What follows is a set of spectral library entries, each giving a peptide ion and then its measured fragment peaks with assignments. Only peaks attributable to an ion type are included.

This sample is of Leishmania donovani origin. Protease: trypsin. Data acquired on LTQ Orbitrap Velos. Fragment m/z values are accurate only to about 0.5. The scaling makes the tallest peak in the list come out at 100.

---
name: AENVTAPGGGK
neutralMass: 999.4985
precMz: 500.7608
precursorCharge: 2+
mass_to_charge: [173.0,183.1,186.1,201.1,261.1,297.1,300.2,315.1,386.3,414.1,415.2,515.3,568.3,586.4,587.3,686.5,783.5,800.4]
i: [6,6,6,14,8,6,3,22,29,27,25,8,16,14,100,13,3,20]
label: ["a2","b2-18","y2-18","b2","y3","b3-18","y4-18","b3","a4","b4","y5","b5","b6-18","b6","y7","y8","y9-17","y9"]
Assignment confidence: 0.99

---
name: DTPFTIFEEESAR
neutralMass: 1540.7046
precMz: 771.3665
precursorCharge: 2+
mass_to_charge: [333.2,461.1,462.2,544.2,562.2,591.2,654.3,657.3,663.3,675.3,720.4,804.3,822.4,849.3,867.3,868.3,951.6,980.5,1081.4,1209.6,1296.5,1325.6,1367.7]
i: [10,6,18,9,5,15,8,41,25,15,28,7,7,9,100,9,8,29,28,12,5,5,5]
label: ["y3","b4","y4","b5-18","b5","y5","y11-18(2+)","b6-18","y11(2+)","b6","y6","b7-18","b7","y7-18","y7","y7 M+1","b8","y8","y9","b10","b11","y11","b12"]
Assignment confidence: 0.99

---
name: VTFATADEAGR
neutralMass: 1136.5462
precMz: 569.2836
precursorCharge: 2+
mass_to_charge: [201.1,232.1,303.2,310.1,320.2,330.1,348.2,391.2,401.2,419.1,432.1,469.3,520.2,547.3,573.4,591.3,618.2,688.4,719.3,772.3,790.4,835.3,937.5]
i: [38,11,22,36,11,36,22,21,18,41,33,19,12,32,27,11,57,9,100,28,44,13,77]
label: ["b2","y2","y3","y6(2+)","a3","b3-18","b3","a4","b4-18","b4","y4","y9(2+)","b5","y5","b6-18","b6","y6","b7-18","y7","y8-18","y8","b8","y9"]
Assignment confidence: 0.99